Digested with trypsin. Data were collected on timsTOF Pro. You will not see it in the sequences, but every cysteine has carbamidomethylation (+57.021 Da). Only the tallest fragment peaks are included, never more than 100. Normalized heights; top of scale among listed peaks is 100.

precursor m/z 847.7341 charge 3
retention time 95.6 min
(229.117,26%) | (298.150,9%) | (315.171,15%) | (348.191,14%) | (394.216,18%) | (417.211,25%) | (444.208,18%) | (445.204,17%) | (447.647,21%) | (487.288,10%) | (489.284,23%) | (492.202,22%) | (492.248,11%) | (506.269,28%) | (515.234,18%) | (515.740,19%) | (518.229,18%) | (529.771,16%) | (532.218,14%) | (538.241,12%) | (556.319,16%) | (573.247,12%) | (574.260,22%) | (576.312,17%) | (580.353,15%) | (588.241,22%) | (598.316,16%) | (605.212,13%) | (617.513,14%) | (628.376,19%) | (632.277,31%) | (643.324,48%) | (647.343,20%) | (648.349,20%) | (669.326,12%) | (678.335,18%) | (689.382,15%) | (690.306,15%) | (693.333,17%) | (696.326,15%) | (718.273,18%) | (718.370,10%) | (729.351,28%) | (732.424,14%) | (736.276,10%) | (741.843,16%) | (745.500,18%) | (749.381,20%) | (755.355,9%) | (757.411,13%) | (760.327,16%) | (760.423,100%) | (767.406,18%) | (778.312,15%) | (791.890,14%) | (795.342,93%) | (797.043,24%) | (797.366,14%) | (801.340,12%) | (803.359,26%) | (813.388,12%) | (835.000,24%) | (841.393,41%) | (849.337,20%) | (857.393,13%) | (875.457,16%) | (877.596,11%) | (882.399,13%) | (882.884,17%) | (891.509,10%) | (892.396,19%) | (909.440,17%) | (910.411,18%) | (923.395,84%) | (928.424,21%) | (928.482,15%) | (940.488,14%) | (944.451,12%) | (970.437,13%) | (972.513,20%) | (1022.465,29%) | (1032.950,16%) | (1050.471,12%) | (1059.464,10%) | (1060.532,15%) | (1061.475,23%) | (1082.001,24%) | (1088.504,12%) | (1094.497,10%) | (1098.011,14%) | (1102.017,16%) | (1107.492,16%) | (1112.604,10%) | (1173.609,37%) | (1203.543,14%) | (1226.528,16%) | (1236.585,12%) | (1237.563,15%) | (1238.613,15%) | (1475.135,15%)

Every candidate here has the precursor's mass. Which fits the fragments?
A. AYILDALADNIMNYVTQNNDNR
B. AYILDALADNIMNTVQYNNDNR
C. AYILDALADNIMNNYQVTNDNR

Answer: B

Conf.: 0.99
Fragment matches:
b3 348.191
int TVQY 492.248
y4 518.229
b5 576.312
y5 632.277
b6 647.343
a7 732.424
b7 760.423
y6-NH3 778.312
y6 795.342
y15-H2O^2 882.399
y15-NH3^2 882.884
y7 923.395
b9-H2O 928.482
y8 1022.465
b10 1060.532
y19-H2O^2 1088.504
b11 1173.609
y10 1237.563